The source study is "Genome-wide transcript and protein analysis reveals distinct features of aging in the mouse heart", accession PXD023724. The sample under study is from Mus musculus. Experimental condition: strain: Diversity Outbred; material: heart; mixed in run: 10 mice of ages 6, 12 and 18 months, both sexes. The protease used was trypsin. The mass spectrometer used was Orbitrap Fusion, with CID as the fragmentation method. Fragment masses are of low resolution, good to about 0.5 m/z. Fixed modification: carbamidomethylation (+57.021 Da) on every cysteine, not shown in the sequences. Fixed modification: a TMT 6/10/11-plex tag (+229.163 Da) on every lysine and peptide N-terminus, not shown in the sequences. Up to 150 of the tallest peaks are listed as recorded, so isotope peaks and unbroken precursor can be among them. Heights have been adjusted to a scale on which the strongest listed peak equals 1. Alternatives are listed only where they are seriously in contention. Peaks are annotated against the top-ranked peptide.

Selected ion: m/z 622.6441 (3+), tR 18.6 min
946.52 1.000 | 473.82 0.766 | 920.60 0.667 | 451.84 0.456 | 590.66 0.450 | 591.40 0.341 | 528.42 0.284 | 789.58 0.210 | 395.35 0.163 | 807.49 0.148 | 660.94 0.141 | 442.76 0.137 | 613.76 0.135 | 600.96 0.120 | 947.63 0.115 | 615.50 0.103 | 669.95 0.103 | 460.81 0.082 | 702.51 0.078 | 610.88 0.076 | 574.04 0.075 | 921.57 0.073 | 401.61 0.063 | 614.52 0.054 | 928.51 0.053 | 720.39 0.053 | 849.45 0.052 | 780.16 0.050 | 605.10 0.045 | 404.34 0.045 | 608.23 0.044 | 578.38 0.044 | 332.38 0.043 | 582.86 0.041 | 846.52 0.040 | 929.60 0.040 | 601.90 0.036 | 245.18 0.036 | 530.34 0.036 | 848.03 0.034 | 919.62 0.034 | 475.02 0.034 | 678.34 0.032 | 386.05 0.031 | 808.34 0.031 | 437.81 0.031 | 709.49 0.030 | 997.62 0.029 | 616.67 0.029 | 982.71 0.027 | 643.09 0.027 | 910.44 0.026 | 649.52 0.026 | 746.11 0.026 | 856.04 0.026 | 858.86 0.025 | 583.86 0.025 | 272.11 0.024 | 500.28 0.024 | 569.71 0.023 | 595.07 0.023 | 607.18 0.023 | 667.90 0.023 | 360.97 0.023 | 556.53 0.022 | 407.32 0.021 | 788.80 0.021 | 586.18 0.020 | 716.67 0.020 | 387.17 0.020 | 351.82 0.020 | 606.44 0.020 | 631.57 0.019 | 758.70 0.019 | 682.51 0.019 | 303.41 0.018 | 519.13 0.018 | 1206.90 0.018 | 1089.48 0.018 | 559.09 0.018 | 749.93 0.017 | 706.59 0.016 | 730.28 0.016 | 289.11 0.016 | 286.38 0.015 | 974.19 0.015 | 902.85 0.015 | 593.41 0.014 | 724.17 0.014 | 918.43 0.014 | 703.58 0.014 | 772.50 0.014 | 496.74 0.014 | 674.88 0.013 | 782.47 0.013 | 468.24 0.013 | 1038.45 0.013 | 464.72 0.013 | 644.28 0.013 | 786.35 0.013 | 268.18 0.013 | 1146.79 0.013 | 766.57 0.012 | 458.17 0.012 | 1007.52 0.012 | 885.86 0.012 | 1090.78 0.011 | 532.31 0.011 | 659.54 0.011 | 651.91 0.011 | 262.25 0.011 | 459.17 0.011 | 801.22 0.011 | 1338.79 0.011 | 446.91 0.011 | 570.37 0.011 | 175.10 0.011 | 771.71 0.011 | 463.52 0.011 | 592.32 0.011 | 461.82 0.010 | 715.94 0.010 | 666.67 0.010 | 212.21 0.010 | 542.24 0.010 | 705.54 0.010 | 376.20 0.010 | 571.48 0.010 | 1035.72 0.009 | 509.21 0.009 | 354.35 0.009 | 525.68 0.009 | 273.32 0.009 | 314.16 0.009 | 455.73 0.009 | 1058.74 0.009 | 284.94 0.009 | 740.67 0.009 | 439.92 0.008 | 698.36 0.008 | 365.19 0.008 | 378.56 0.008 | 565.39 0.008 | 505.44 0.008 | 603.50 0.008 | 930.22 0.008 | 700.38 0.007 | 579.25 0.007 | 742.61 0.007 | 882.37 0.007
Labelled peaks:
451.84 → b8-H2O^2
460.81 → b8^2
473.82 → y8^2
528.42 → y4
582.86 → b10^2
615.50 → y5
616.67 → y5 iso1
649.52 → b5
660.94 → b12-H2O^2
669.95 → b12^2
709.49 → b13-H2O^2
720.39 → b6
789.58 → b7-H2O
807.49 → b7
808.34 → b7 iso1
846.52 → b15^2
849.45 → y7
920.60 → b8
921.57 → b8 iso1
928.51 → y8-H2O
929.60 → y8-H2O iso1
946.52 → y8
947.63 → y8 iso1
Proposed peptide: GSSSTASLPM[Oxidation]SSPQQR - 99%
Molecular formula: C72[13C]4H129N22[15N]O29S
Theoretical neutral mass: 1864.9152 Da
Precursor error: -2.5 ppm
Share of listed intensity explained: 55%
Source protein: Popeye domain-containing protein 1 (Popdc1, Q9ES83)
Protein's organism: Mus musculus
Observed mass: 1864.910 Da